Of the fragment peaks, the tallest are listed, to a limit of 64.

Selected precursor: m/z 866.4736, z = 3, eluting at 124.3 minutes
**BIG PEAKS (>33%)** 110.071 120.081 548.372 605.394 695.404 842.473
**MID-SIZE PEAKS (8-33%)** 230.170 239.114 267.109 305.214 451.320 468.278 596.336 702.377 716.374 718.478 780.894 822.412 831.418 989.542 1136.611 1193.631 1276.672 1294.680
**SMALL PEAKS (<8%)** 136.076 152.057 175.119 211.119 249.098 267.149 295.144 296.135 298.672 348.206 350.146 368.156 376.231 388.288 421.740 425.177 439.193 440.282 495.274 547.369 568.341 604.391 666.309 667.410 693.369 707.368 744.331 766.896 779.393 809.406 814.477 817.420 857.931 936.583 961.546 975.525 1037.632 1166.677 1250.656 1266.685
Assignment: [+304.2071]-YQVFFFGTHETAFLGPK[+304.2071]
ID confidence: very high
Theoretical neutral mass: 2596.3975 Da | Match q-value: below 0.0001 | From protein: Hepatoma-derived growth factor (HDGF, P51858) | Protein's organism: Homo sapiens | Measured neutral mass: 2596.399 Da
Peak annotations: {"y1": 451.320, "y2": 548.372, "y3": 605.394, "y4": 718.478, "y6": 936.583, "y7": 1037.632, "y8": 1166.677, "b1": 468.278, "b2": 596.336, "b3": 695.404, "b4": 842.473, "b5": 989.542, "b6": 1136.611, "b7": 1193.631, "b8": 1294.680, "b9 2+": 716.374, "b10 2+": 780.894, "b11 2+": 831.418, "b8-H2O": 1276.672, "b9-H2O 2+": 707.368, "b11-H2O 2+": 822.412, "b12-H2O 2+": 857.931, "a1": 440.282, "a2": 568.341, "a3": 667.410, "a4": 814.477, "a5": 961.546, "a8": 1266.685, "internal-TH-CO": 211.119, "internal-TH": 239.114, "internal-HE-H2O": 249.098, "internal-HE": 267.109, "internal-FF-CO": 267.149, "internal-FF": 295.144, "internal-GTH": 296.135, "internal-THE-H2O": 350.146, "internal-THE": 368.156, "internal-GTHE": 425.177, "internal-HETA": 439.193, "Imm-H": 110.071, "Imm-F": 120.081, "Imm-Y": 136.076, "tag ion": 305.214}

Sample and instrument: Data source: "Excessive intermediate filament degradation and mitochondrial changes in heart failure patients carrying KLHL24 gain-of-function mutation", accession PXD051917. In terms of species, the sample is from Homo sapiens. Peptides were generated by digestion with trypsin. Tandem mass spectra were obtained on Orbitrap Exploris 480 by means of HCD fragmentation.